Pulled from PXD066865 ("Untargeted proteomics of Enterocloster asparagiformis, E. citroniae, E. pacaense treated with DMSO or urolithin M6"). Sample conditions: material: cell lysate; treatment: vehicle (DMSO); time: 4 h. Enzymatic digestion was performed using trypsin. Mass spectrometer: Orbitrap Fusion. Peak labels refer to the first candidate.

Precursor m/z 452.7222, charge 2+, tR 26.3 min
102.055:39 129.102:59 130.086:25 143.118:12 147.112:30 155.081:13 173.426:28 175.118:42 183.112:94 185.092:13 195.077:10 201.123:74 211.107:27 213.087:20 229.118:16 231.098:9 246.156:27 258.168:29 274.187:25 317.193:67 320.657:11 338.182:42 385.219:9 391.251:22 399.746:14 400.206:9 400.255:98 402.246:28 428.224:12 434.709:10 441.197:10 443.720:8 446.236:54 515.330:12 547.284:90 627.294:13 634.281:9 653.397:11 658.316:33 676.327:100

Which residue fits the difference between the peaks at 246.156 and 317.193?
The residue mass of alanine (A) is 71.037, which matches the gap of 71.037.

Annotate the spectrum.
175.12	y1 +R
246.16	y2 +A
317.19	y3 +A
446.24	y4 +E
547.28	y5 +T
676.33	y6 +E
229.12	b2 +EV
428.22	y4-H2O
658.32	y6-H2O
211.11	b2-H2O
441.20	b4-H2O
102.06	a1
201.12	a2
443.72	prec-H2O^2+
213.09	internal ET-H2O
231.10	internal ET

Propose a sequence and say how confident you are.
1. EVETEAAR | confident, 99%

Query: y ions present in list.
y1, y2, y3, y4, y5 and y6.

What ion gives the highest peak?
Ion y6 is the peak at m/z 676.327: the last 6 residues (ETEAAR), charge 1+.

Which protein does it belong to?
Hydratase (ABID13_001112, A0A3E2VLB9, Enterocloster citroniae), residues 331 to 338.

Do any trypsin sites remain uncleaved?
No site was missed.